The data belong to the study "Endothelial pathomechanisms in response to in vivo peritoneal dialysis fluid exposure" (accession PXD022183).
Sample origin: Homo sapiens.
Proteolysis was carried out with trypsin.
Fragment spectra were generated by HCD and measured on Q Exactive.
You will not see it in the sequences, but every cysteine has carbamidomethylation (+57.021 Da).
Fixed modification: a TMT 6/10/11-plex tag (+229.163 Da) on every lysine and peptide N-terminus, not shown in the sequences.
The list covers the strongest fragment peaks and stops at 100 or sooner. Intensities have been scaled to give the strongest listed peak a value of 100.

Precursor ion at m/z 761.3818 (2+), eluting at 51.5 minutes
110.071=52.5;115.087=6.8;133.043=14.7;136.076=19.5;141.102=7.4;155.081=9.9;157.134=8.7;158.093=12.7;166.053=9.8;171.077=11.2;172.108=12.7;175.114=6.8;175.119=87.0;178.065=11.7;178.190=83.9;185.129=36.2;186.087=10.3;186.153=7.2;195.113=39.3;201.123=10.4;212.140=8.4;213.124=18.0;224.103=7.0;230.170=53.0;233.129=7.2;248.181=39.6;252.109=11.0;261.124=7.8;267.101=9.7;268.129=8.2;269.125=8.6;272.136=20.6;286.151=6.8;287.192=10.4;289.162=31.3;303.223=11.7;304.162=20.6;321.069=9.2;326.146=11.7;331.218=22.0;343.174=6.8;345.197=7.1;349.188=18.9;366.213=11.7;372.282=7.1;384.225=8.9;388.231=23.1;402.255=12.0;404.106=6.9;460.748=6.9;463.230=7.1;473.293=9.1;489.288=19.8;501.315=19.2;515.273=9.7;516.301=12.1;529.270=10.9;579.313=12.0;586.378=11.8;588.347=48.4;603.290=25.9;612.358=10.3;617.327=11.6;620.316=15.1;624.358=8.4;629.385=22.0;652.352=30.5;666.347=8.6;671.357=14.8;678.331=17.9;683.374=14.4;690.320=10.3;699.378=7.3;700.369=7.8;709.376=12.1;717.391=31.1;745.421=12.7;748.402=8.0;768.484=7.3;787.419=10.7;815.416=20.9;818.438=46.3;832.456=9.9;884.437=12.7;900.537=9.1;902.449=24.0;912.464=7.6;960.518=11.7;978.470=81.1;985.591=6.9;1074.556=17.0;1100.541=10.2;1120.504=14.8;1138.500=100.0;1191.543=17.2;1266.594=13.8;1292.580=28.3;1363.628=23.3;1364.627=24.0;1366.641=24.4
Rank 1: TASYYSPYGQR
Confidence in the match: 0.99
Molecular formula: C66[13C]4H101N16[15N]O21
Calculated monoisotopic mass: 1520.7462 Da
Error: +1.8 ppm
Explained intensity: 24%
Backbone bonds with an ion: 7 of 10
Observed mass: 1520.749 Da
Order not shown by the fragments: P7-Q10
Labelled peaks: immonium Y 136.076, y1-NH3 158.093, y1 175.119, whole tag 230.170, y2-NH3 286.151, a1 303.223, b1 331.218, y3-NH3 343.174, b2 402.255, b3 489.288, y5-NH3 603.290, y5 620.316, a4 624.358, b4 652.352, y6-NH3 690.320, a5 787.419, b5 815.416, b6-H2O 884.437, b6 902.449, y9 1120.504, y10 1191.543